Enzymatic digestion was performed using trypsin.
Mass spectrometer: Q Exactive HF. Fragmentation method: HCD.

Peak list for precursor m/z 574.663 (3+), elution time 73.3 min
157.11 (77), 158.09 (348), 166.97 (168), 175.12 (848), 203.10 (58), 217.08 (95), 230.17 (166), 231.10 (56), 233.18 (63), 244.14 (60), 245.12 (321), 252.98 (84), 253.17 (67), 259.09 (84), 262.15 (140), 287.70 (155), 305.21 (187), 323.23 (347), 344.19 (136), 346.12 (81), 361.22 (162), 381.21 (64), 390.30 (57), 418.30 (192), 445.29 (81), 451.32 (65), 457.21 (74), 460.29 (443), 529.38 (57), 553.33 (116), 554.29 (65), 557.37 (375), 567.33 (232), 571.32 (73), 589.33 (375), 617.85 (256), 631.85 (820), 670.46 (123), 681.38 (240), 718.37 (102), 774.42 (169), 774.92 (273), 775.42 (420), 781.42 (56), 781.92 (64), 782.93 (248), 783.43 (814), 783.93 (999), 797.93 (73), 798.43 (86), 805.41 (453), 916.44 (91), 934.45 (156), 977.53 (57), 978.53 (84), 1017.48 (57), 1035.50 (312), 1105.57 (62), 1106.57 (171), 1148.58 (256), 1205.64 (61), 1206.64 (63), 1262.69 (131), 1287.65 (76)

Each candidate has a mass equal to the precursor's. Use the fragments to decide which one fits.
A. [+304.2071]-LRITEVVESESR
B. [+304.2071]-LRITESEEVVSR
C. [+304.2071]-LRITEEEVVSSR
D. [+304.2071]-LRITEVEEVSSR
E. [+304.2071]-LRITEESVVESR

[+304.2071]-LRITESEEVVSR, listed as B.

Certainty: 0.99
Peaks accounted for: 157.11: y1-H2O, 158.09: y1-NH3, 175.12: y1, 203.10: internal TE-CO, 217.08: internal ES, 231.10: internal TE, 244.14: y2-H2O, 245.12: y2-NH3, 259.09: internal EE, 262.15: y2, 287.70: b2++, 305.21: whole tag, 344.19: y3-NH3, 346.12: internal ESE, 361.22: y3, 390.30: a1, 418.30: b1, 460.29: y4, 557.37: b2-NH3, 567.33: b7++, 571.32: y5-H2O, 589.33: y5, 631.85: b8++, 670.46: b3-NH3, 681.38: b9++, 718.37: y6, 805.41: y7, 916.44: y8-H2O, 934.45: y8, 1017.48: y9-H2O, 1035.50: y9, 1148.58: y10, 1262.69: b8, 1287.65: y11-NH3